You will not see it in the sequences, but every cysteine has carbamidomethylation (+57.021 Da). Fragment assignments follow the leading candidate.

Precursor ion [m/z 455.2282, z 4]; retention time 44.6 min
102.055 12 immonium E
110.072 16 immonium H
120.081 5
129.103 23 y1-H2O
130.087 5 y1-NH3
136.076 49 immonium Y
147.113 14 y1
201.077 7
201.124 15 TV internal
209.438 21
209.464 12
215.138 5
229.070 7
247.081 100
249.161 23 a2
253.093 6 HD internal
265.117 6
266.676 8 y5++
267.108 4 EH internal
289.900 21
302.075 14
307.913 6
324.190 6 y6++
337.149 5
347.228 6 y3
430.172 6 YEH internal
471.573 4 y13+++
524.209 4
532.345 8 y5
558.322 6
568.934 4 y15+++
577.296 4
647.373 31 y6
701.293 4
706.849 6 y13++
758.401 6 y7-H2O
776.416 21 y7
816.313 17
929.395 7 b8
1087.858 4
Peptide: LYEHDGVDLEDGKTVK, probability 99%
Mods: none
Molecular formula: C79H124N20O29
Calculated mass: 1816.8843 Da
Cleavages seen: 8 of 15
Protein match: GDP-mannose transporter GONST1 (GONST1, Q941R4)
Organism: Arabidopsis thaliana
Measured neutral mass: 1816.884 Da
Order not shown by the fragments: Y2-E3, H4-D8, G12-K13, T14-V15

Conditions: The sample was taken from Arabidopsis thaliana. Sample details: strain: Columbia-0; genotype: wild type. The digest was prepared with trypsin. Run on Q Exactive HF, fragmented with HCD.